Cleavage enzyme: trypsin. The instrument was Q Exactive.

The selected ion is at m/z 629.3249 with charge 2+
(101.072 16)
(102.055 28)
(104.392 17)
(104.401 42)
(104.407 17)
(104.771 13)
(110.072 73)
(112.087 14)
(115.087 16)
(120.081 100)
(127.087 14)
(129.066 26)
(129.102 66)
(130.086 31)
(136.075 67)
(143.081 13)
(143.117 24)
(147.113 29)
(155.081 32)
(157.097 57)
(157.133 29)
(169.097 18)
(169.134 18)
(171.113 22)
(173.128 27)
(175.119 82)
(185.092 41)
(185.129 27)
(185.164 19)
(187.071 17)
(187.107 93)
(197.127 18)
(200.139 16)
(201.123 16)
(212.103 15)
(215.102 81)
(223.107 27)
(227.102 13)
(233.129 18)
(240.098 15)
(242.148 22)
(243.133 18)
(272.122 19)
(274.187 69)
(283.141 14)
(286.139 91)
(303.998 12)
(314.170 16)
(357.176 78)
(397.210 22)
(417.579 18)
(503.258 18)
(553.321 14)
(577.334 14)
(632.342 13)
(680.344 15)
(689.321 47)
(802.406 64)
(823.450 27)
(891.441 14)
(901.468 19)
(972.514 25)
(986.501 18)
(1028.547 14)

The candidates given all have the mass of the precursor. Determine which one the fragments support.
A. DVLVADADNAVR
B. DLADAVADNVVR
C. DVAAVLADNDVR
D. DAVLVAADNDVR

DVAAVLADNDVR, choice C. Matched fragment ions of the b and y series: 3 for A, 2 for B, 10 for C and 7 for D.

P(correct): 99%
Peak assignments: y1 175.119 | y2 274.187 | y4 503.258 | y6 689.321 | y7 802.406 | y8 901.468 | y9 972.514 | b2 215.102 | b3 286.139 | b4 357.176 | a2 187.107 | int(VAA) 242.148 | imm R-17 112.087